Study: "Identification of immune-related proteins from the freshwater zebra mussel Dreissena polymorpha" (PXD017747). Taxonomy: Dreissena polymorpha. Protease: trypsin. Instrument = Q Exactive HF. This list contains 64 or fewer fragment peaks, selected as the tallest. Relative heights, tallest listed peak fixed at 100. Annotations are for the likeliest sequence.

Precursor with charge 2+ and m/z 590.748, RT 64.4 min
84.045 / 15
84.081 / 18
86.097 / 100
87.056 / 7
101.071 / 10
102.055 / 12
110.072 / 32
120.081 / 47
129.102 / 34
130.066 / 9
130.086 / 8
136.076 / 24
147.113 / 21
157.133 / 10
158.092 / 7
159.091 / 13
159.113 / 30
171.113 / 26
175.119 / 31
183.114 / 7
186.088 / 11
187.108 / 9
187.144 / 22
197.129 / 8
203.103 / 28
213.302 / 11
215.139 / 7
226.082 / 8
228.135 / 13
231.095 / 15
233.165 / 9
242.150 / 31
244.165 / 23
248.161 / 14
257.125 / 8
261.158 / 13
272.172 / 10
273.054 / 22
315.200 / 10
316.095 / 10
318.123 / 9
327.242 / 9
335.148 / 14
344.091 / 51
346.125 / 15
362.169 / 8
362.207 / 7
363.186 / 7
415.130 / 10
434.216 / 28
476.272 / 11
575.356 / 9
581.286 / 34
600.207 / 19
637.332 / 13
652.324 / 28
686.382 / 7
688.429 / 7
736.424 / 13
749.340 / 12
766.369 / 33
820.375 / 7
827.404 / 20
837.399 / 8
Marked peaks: [(175.12, "y1"), (335.15, "y2"), (434.22, "y3"), (581.29, "y4"), (652.32, "y5"), (766.37, "y6"), (837.40, "y7"), (273.05, "b2"), (344.09, "b3"), (415.13, "b4"), (600.21, "b6"), (158.09, "y1-NH3"), (318.12, "y2-NH3"), (749.34, "y6-NH3"), (820.38, "y7-NH3"), (316.10, "a3"), (257.13, "AAN internal"), (84.05, "imm E-H2O"), (87.06, "imm N"), (102.06, "imm E"), (120.08, "imm F")]
Proposed sequence: C(+39.99)EAANAFVC(+57.02)R
Confidence: leaning
Precursor neutral mass: 1179.481 Da